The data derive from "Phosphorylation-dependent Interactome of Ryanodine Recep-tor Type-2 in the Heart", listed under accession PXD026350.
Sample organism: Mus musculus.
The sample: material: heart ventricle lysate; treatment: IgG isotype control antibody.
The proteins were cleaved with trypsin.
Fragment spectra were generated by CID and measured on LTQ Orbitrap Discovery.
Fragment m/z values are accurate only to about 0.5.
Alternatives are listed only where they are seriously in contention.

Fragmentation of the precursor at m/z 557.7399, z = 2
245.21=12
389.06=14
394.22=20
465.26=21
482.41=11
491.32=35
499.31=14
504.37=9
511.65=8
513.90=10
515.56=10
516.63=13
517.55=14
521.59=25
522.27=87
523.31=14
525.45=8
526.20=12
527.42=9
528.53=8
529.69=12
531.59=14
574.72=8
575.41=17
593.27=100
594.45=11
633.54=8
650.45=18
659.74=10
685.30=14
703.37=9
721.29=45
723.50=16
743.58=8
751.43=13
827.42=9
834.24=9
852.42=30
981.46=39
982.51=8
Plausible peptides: {"LSYTQQMED": "99%"}
Mods: none; Chemical formula: C46H71N11O19S; Calculated mass: 1113.4648 Da; Precursor error: +0.4 ppm; Share of listed intensity explained: 57%; Bonds covered: 6 of 8; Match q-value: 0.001; Protein match: Myosin-6 (Myh6, Q02566); Location: 1308-1316; Organism: Mus musculus; Neutral mass: 1113.465 Da
Peak labels:
ion	m/z
y3	394.22
y4	522.27
y5	650.45
y6	751.43
b4	465.26
b5	593.27
b6	721.29
b7	852.42
b8	981.46
b5-18	575.41
b6-18	703.37
y4 iso1	523.31
b5 iso1	594.45
b8 iso1	982.51